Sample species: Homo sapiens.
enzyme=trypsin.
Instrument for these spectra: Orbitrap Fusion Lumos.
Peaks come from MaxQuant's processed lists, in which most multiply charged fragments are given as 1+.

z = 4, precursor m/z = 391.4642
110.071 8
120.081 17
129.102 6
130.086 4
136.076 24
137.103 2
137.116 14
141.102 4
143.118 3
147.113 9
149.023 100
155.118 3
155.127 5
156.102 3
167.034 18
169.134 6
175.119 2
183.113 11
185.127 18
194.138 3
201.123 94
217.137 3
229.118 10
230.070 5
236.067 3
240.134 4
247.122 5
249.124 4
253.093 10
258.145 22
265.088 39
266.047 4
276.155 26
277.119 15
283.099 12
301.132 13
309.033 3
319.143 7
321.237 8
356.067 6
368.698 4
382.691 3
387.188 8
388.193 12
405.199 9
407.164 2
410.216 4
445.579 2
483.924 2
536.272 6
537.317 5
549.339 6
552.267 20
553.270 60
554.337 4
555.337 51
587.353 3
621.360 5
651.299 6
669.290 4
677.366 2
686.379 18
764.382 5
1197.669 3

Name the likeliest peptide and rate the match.
LDHK(+8.01)FDLMYAK(+8.01)R(+10.01)
Confidence: confident, 99%
Other possibilities: -

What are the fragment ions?
a(2) (201.123), y(4) (555.337), imm Y (136.076), y(1) (185.127), y(5) (686.379), imm F (120.081), b(2) (229.118), imm H (110.071), y(2) (321.237), int(DHK(+8.01)F) (536.272), b(6) (764.382), y(9) (1197.669), b(6)(2+) (382.691), y(11)(3+) (483.924), y(10)(3+) (445.579)